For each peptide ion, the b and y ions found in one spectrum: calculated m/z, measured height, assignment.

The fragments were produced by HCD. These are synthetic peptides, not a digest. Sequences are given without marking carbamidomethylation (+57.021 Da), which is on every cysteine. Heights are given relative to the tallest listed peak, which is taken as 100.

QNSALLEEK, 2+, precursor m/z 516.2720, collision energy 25
147.113[14] [y1] 243.109[17] [b2] 276.155[34] [y2] 316.187[2] [y5++] 330.141[4] [b3] 395.221[6] [y7++] 401.178[2] [b4] 405.198[41] [y3] 452.243[1] [y8++] 514.262[2] [b5]
518.282[100] [y4] 631.366[66] [y5] 702.403[24] [y6] 756.389[1] [b7] 789.435[43] [y7] 903.478[9] [y8]

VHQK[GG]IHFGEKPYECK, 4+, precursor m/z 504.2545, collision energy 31
147.113[14] [y1] 237.135[100] [b2] 304.169[3] [b4++] 307.143[45] [y2] 348.655[81] [y5++] 360.711[1] [b5++] 365.193[11] [b3] 412.702[5] [y6++] 429.241[15] [b6++] 432.201[13] [y10+++]
436.186[15] [y3] 440.239[3] [b10+++] 469.896[3] [y11+++] 472.590[6] [b11+++] 502.775[6] [b7++] 505.734[18] [y8++] 526.944[3] [b12+++] 531.286[4] [b8++] 550.608[15] [y12+++] 569.958[4] [b13+++]
579.268[48] [y9++] 593.294[31] [y13+++] 595.807[17] [b9++] 599.249[35] [y4] 607.331[7] [b4] 638.981[56] [y14+++] 647.798[33] [y10++] 659.854[16] [b10++] 696.302[62] [y5] 704.340[11] [y11++]
720.415[6] [b5] 824.397[10] [y6] 825.409[9] [y12++] 854.434[2] [b13++] 857.474[2] [b6] 1010.461[6] [y8] 1157.530[4] [y9]

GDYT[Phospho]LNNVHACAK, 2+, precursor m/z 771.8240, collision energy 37
147.113[28] [y1] 173.056[8] [b2] 218.150[29] [y2] 336.119[7] [b3] 378.181[65] [y3] 449.218[73] [y4] 586.277[100] [y5] 685.345[28] [y6] 799.388[47] [y7] 913.431[73] [y8]
1026.515[29] [y9]